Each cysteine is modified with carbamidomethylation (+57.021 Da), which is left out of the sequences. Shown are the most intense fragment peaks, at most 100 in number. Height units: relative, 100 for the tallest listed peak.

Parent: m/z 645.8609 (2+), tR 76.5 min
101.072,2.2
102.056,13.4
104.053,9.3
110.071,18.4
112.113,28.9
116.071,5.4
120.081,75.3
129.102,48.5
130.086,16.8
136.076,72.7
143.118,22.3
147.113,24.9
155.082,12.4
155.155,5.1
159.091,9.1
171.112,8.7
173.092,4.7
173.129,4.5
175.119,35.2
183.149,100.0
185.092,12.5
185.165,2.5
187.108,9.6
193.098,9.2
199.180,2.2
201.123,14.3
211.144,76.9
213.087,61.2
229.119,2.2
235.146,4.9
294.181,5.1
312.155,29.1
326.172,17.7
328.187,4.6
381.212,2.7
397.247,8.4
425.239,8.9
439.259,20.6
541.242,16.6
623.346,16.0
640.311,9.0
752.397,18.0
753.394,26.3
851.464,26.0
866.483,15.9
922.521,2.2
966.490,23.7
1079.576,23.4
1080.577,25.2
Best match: LPDVLLVCSFK
Estimated confidence: 99%
Alternative assignments: -
Precursor mass error: +1.5 ppm
Precursor neutral mass: 1289.707 Da
Labelled peaks:
- immonium F, 120.081
- y1-H2O, 129.102
- y1-NH3, 130.086
- y1, 147.113
- a2, 183.149
- int. PD-CO, 185.092
- b2, 211.144
- int. PD, 213.087
- y2, 294.181
- int. PDV, 312.155
- b3, 326.172
- int. DVL, 328.187
- y3, 381.212
- a4, 397.247
- b4, 425.239
- y4, 541.242
- y5, 640.311
- y6, 753.394
- y7, 866.483
- y9, 1080.577

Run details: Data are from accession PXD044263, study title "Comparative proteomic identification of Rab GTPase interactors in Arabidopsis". Sample from Arabidopsis thaliana. The sample: strain: Col-0; material: roots; treatment: naphthyl acetic acid; dose: 5 µM; time: 3 days after treatment (17 days growth); medium: 0.3x Murashige and Skoog, 1% sucrose, liquid; extract: anti-GFP co-immunoprecipitation of crosslinked microsomes. Protein cleavage by trypsin. Instrument of acquisition: Q Exactive.